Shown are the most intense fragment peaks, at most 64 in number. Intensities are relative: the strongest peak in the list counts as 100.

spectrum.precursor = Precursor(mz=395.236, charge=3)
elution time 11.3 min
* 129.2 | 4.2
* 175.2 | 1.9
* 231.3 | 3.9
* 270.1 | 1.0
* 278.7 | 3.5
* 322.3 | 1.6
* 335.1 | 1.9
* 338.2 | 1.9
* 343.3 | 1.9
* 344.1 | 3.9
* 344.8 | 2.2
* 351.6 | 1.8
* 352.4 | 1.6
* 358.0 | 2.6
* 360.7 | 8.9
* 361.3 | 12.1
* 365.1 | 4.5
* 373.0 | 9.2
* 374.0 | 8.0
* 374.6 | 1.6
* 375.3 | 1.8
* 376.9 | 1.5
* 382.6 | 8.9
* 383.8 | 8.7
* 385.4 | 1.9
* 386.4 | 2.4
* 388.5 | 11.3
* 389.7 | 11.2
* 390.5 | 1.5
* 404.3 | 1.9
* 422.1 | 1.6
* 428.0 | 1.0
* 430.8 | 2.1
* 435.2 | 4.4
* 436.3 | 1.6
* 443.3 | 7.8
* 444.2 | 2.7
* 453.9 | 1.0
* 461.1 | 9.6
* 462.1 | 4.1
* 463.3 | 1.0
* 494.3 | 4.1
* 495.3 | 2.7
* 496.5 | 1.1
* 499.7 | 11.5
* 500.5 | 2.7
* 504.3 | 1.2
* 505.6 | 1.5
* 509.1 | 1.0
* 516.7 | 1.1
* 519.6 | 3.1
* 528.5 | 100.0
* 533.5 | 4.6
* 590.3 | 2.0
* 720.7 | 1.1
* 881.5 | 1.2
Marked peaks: 278.7 -> y4++; 443.3 -> y7++; 499.7 -> y8++; 528.5 -> y9++
Call: KGLTVERPQR - good
Molecular formula: C50H90N18O15
Monoisotopic mass: 1182.6833 Da
Share of listed intensity explained: 40%
Protein's organism: Trichococcus patagoniensis
Neutral mass: 1182.686 Da
Residues whose order the peaks leave open: T4-E6, R7-R10

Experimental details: Species: Trichococcus patagoniensis. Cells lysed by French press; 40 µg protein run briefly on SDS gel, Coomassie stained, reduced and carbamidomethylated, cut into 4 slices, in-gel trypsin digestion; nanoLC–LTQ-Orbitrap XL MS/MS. Conditions of this sample: strain: DSM 18806T; material: cells; treatment: growth at 30 °C; extract: French press lysate, in-gel tryptic digest; fraction: gel slice b. Proteins were cut into peptides with trypsin. Precursors were fragmented using CID. Expect fragment mass errors of up to 0.5 m/z.